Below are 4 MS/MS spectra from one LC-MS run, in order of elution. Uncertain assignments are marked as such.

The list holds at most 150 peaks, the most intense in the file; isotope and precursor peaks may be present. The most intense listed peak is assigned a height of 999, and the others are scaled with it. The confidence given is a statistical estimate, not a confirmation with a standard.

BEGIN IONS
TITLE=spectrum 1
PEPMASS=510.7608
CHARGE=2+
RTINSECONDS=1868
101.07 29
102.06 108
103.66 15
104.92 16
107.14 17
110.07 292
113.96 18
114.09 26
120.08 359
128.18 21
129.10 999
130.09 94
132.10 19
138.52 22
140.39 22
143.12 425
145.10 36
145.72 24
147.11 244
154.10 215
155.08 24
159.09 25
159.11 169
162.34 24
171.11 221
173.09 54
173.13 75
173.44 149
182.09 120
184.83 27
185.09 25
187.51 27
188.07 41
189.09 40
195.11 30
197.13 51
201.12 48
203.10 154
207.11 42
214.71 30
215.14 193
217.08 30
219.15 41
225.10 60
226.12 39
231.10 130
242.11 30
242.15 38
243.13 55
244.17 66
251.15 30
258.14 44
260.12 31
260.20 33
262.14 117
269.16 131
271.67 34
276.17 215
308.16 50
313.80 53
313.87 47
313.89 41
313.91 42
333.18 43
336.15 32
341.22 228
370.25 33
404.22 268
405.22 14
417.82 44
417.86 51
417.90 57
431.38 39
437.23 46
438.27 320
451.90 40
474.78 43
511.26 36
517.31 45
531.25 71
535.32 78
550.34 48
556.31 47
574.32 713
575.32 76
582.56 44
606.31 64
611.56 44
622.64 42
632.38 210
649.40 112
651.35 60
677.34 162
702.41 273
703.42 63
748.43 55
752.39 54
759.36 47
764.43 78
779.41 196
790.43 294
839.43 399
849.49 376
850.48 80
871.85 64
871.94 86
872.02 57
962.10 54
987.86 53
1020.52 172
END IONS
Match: not identified

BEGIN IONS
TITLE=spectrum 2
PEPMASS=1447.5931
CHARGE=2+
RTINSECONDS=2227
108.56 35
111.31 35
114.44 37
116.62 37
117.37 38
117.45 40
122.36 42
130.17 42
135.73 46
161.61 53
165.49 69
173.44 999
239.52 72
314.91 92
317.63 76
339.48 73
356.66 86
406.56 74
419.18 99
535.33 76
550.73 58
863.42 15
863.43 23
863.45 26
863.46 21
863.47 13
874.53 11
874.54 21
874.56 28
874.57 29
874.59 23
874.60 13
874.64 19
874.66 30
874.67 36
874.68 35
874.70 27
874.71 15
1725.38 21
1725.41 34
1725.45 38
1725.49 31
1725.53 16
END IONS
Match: unassigned

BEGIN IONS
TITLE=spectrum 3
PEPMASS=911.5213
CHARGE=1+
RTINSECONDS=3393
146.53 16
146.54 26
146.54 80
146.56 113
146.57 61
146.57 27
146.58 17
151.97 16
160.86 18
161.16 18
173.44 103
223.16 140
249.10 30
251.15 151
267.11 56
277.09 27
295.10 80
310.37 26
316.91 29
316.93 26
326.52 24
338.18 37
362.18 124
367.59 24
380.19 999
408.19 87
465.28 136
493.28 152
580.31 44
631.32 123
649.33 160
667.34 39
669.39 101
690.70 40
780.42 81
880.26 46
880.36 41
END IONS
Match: IEHISSLI, probability 0.95
Peaks accounted for:
b3	380.19
b6-18	649.33
b4	493.28
int. HI	251.15
int. HI-28	223.16
a4	465.28
y6	669.39
b7	780.42
int. EH	267.11
b5	580.31
b6	667.34
int. HIS	338.18
int. EH-18	249.10

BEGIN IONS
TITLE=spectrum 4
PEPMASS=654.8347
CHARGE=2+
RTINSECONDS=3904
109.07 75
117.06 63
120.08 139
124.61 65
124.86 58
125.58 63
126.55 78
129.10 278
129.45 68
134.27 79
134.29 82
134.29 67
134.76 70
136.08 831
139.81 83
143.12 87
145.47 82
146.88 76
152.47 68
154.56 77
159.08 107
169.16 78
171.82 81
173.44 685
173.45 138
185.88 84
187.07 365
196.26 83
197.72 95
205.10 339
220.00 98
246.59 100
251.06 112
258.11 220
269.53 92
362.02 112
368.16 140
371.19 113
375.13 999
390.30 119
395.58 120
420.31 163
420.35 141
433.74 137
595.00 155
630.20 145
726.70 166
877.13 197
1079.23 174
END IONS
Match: GEALLKNNTYW, probability 0.75
Peaks accounted for:
Imm-Y	136.08
b2	187.07
y1	205.10
b3	258.11
y2	368.16
b4	371.19
a2	159.08

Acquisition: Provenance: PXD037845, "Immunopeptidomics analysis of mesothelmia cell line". The sample was sourced from Homo sapiens. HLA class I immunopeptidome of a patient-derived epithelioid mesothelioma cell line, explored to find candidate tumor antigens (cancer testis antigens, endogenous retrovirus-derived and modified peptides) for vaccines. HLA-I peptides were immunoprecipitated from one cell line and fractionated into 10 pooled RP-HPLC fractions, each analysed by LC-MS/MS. The peptides went into the measurement without being digested by a protease. Instrument of acquisition: Orbitrap Fusion.